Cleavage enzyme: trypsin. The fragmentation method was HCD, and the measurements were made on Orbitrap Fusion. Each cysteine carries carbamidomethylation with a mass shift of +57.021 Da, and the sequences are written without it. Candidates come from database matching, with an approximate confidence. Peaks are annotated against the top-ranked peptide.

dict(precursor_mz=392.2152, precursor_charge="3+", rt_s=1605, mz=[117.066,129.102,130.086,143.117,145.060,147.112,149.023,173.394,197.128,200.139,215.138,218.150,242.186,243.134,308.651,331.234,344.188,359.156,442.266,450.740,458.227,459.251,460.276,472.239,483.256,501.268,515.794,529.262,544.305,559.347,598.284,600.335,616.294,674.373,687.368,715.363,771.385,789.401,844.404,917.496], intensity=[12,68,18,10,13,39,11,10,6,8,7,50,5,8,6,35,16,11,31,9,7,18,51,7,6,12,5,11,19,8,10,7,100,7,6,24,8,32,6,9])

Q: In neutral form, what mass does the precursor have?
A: Using (m/z − 1.00728) × 3, the mass is 1173.624 Da.

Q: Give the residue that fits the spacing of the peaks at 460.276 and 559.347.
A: Gap of 99.071 observed, consistent with residue mass 99.068 for valine (V).

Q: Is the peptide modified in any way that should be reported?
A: No reportable modification.

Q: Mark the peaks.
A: 147.112 y1+ +K, 218.150 y2+ +A, 331.234 y3+ +L, 460.276 y4+ +E, 559.347 y5+ +V, 674.373 y6+ +D, 789.401 y7+ +D, 917.496 y8+ +K, 459.251 y8++, 515.794 y9++ +L, 544.305 y10++ +G, 145.060 b2+ +SG, 501.268 b5+ +LKD, 616.294 b6+ +D, 308.651 b6++, 715.363 b7+ +V, 844.404 b8+ +E, 129.102 y1-H2O+, 130.086 y1-NH3+, 200.139 y2-H2O+, 442.266 y4-H2O+, 771.385 y7-H2O+, 450.740 y8-NH3++, 483.256 b5-H2O+, 598.284 b6-H2O+, 117.066 a2+, 687.368 a7+, 215.138 internal-EL-CO, 242.186 internal-LK, 243.134 internal-EL, 359.156 internal-KDD, 458.227 internal-KDDV, 472.239 internal-LKDD

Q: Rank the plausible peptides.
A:
#1 SGLKDDVELAK, 99%

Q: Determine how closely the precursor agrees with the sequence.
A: Referenced to the computed m/z of 392.2153, the error is -0.3 ppm.

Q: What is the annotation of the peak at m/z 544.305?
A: The ion y10++ gives the peak at m/z 544.305; it corresponds to the last 10 residues (GLKDDVELAK), charge 2+.

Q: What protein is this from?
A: ATP-dependent Clp protease ATP-binding subunit ClpX (clpX, A0A0D8FYG8), residues 99 to 109.

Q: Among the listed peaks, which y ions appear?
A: y1, y2, y3, y4, y5, y6, y7, y8, y9 and y10.